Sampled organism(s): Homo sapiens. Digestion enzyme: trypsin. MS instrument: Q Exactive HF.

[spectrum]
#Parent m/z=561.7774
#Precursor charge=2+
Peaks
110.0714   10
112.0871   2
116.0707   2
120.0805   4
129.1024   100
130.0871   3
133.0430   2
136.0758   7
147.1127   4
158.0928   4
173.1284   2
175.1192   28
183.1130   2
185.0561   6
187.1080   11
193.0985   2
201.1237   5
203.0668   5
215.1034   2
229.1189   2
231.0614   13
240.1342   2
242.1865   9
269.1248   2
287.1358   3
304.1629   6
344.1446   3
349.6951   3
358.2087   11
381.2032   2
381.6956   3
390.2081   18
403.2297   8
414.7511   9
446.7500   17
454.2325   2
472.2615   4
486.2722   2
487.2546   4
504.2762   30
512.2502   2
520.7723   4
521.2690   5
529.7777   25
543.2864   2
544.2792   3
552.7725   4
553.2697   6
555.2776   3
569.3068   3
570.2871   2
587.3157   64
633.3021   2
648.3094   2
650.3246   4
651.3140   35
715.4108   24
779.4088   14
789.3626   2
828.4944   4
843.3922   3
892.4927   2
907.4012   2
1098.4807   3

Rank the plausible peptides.
DDLKM[+15.9949]TVER, probability 0.99

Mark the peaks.
175.1192 y1 | 304.1629 y2 | 403.2297 y3 | 504.2762 y4 | 651.3140 y5 | 779.4088 y6 | 390.2081 y6²⁺ | 892.4927 y7 | 446.7500 y7²⁺ | 231.0614 b2 | 344.1446 b3 | 158.0928 y1-NH3 | 287.1358 y2-NH3 | 486.2722 y4-H2O | 487.2546 y4-NH3 | 587.3157 y5-CH4SO | 633.3021 y5-H2O | 715.4108 y6-CH4SO | 358.2087 y6-CH4SO²⁺ | 381.2032 y6-H2O²⁺ | 381.6956 y6-NH3²⁺ | 828.4944 y7-CH4SO | 414.7511 y7-CH4SO²⁺ | 454.2325 b4-H2O | 555.2776 b5-CH4SO | 203.0668 a2 | 529.7777 prec-CH4SO²⁺ | 552.7725 prec-H2O²⁺ | 553.2697 prec-NH3²⁺ | 112.0871 immonium R-NH3

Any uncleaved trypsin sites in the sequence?
1 (after K4).